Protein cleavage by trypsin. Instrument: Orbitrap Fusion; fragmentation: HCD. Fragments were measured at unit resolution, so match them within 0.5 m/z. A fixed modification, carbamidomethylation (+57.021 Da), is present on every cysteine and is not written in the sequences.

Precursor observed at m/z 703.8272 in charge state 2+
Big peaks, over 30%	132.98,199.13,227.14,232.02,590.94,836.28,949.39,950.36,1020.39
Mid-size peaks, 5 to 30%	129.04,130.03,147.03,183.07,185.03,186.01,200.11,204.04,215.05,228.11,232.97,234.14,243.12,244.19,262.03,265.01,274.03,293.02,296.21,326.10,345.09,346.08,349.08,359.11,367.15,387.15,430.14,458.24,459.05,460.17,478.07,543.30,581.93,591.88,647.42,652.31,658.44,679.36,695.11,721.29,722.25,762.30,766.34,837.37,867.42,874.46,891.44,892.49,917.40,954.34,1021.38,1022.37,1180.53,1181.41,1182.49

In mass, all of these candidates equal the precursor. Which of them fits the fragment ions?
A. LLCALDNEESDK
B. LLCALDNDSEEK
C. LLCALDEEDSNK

Choose A, LLCALDNEESDK. Matched b and y fragment ions: 14 for A, 11 for B and 12 for C.

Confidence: 99%
Interpreted peaks:
y1-H2O	129.04
y1	147.03
a2	199.13
b2	227.14
y2-H2O	244.19
y2	262.03
y3	349.08
a3	359.11
b3	387.15
a4	430.14
b4	458.24
y4-H2O	460.17
y4	478.07
a5	543.30
y10^2+	590.94
y11^2+	647.42
a6	658.44
y6	721.29
y6 isotope	722.25
y7	836.28
y7 isotope	837.37
y8	949.39
y8 isotope	950.36
y9	1020.39
y9 isotope	1021.38
y10	1180.53
y10 isotope	1181.41